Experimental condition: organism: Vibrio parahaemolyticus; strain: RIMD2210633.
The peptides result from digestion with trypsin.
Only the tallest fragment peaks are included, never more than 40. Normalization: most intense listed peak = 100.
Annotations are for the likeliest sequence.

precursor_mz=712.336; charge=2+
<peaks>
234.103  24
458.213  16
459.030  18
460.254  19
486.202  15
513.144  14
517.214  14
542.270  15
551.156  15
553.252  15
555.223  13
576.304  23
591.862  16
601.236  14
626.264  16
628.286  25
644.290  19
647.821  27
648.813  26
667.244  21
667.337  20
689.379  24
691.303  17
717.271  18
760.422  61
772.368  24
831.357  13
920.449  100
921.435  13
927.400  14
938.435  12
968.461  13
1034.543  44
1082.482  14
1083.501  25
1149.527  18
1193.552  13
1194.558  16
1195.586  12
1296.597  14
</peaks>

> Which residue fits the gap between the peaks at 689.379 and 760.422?
Subtraction gives 71.043, which matches the residue mass of alanine (A) (71.037).

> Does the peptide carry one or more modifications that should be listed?
Yes, as follows: carbamidomethylation on C3 and carbamidomethylation on C5.

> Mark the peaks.
576.30 is y5, 689.38 is y6, 760.42 is y7, 920.45 is y8, 1193.55 is y10, 647.82 is y11^2, 486.20 is b4-H2O, 717.27 is b6-H2O, 1194.56 is y10+i

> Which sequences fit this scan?
ETC[Carbamidomethyl]LC[Carbamidomethyl]ALAQTEK
Reliability: very strong, 99%
Next best: none close

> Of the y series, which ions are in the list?
y5, y6, y7, y8, y10 and y11.

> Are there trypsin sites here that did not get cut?
There are none.

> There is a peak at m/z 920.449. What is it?
m/z 920.449, ion y8, the last 8 residues (CALAQTEK), charge 1+.

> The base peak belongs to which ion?
The peak at m/z 920.449 comes from y8, that is, the last 8 residues (CALAQTEK), charge 1+.